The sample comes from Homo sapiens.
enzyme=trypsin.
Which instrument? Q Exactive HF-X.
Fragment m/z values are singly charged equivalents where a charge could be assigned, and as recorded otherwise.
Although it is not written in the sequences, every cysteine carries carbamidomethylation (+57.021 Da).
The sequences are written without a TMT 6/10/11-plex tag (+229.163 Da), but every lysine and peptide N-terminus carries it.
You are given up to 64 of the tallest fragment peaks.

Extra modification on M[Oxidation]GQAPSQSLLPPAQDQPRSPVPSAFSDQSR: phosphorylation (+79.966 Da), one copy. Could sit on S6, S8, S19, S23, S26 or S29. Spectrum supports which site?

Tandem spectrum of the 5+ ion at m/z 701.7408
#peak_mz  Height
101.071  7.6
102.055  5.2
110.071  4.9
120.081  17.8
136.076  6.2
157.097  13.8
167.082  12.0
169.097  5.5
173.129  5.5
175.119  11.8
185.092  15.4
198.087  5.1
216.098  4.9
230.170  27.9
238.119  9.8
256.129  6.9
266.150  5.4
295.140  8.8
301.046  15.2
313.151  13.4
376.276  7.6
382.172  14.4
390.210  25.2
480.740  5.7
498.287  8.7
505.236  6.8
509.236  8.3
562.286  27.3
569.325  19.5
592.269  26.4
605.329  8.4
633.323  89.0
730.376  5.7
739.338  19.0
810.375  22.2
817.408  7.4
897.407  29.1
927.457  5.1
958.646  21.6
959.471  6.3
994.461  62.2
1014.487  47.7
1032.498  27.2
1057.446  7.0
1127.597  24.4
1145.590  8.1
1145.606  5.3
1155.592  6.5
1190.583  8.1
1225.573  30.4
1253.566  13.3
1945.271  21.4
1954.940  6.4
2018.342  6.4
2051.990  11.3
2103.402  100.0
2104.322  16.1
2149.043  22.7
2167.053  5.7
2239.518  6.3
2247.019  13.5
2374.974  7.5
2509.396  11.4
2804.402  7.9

The ions y8 at 897.407, y9 at 994.461 and y11 at 1190.583 fit S19 and not S23. The evidence from y5 at 592.269, y8 at 897.407 and y9 at 994.461 fits S19 and not S26. Take y5 at 592.269, y8 at 897.407 and y9 at 994.461: this evidence fits S19 and not S29. S19 is the modified position, so the peptide reads M[Oxidation]GQAPSQSLLPPAQDQPRS[Phospho]PVPSAFSDQSR.

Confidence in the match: very high, 99%
Fragment matches: 633.323 = b4, 994.461 = y9, 1014.487 = b8-H2O, 897.407 = y8, 230.170 = intact tag, 562.286 = b3, 1032.498 = b8, 592.269 = y5, 390.210 = y3, 2149.043 = y20-H3PO4, 810.375 = y7, 569.325 = b4-CH4SO, 739.338 = y6, 120.081 = immonium F, 185.092 = internal-PS, 157.097 = internal-PS-CO, 2247.019 = y20, 313.151 = internal-PSQ, 167.082 = internal-PS-H2O, 175.119 = y1, 2051.990 = y19-H3PO4, 238.119 = internal-APS-H2O, 295.140 = internal-PSQ-H2O, 498.287 = b3-CH4SO, 605.329 = a4, 509.236 = internal-PPAQD, 1190.583 = y11, 1145.590 = b9, 101.071 = immonium Q, 817.408 = b6, 256.129 = internal-APS, 505.236 = y4, 1954.940 = y18-H3PO4, 730.376 = b5, 169.097 = internal-AP, 266.150 = internal-PPA, 927.457 = b7-H2O, 198.087 = internal-SQ-H2O, 216.098 = internal-SQ